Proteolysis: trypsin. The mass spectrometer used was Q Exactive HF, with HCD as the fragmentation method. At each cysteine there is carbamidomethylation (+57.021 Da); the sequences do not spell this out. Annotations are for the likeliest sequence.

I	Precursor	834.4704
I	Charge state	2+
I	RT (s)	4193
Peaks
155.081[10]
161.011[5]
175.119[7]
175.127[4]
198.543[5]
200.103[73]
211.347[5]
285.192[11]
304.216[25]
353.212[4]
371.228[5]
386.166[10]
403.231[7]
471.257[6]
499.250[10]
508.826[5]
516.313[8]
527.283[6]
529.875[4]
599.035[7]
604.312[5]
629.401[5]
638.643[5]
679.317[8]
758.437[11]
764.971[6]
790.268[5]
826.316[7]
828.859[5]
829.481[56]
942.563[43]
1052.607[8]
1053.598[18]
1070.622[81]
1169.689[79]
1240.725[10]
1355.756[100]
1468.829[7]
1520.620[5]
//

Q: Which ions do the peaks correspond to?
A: y1 = 175.12, b3 = 200.10, y3 = 403.23, a6 = 471.26, b6 = 499.25, y4 = 516.31, y5 = 629.40, y6 = 758.44, y7 = 829.48, y8 = 942.56, y9-H2O = 1052.61, y9-NH3 = 1053.60, y9 = 1070.62, y10 = 1169.69, y11 = 1240.73, y12 = 1355.76, y13 = 1468.83

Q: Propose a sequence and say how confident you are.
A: GAALN[Deamidated]AVQIAELLVER, very high

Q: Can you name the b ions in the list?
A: b3 and b6.

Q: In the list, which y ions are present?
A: y1, y3, y4, y5, y6, y7, y8, y9, y10, y11, y12 and y13.

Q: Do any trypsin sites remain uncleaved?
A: No.